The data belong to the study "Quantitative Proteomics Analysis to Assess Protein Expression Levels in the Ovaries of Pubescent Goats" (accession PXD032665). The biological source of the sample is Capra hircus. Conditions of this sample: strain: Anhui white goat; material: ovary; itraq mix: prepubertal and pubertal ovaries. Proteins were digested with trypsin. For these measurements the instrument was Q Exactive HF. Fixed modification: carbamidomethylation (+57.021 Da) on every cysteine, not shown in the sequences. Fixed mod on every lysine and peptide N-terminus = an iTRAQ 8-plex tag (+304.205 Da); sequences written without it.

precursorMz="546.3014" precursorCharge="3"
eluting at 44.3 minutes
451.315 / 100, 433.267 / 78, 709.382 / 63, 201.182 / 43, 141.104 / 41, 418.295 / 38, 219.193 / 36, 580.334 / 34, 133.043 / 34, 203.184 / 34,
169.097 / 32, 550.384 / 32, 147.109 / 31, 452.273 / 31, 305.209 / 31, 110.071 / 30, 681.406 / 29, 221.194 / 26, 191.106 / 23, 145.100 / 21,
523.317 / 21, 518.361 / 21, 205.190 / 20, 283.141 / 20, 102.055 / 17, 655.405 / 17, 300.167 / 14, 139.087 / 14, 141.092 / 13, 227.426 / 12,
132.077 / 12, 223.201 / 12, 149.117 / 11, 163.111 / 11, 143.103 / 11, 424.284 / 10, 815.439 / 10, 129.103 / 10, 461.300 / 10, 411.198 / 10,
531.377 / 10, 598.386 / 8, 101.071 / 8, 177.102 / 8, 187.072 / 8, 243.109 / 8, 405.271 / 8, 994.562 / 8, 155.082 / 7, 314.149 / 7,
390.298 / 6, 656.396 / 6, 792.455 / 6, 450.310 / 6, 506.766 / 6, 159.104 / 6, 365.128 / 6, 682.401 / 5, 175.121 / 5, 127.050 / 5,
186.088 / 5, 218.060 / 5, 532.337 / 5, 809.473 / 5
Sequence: FAGEICGFK 99%
Formula: C61[13C]14H117N17[15N]2O19S; Mass error: -4.9 ppm; Cleavages seen: 8 of 8; Protein match: Calsyntenin-1 (A0A8C2RCS5); Position in protein: 67-75; Neutral mass: 1635.882 Da
What each peak is: 102.055 [imm. E] | 133.043 [imm. C(cam)] | 365.128 [int CGF] | 424.284 [a1] | 451.315 [y1] | 452.273 [b1] | 523.317 [b2] | 580.334 [b3] | 598.386 [y2] | 655.405 [y3] | 709.382 [b4] | 815.439 [y4]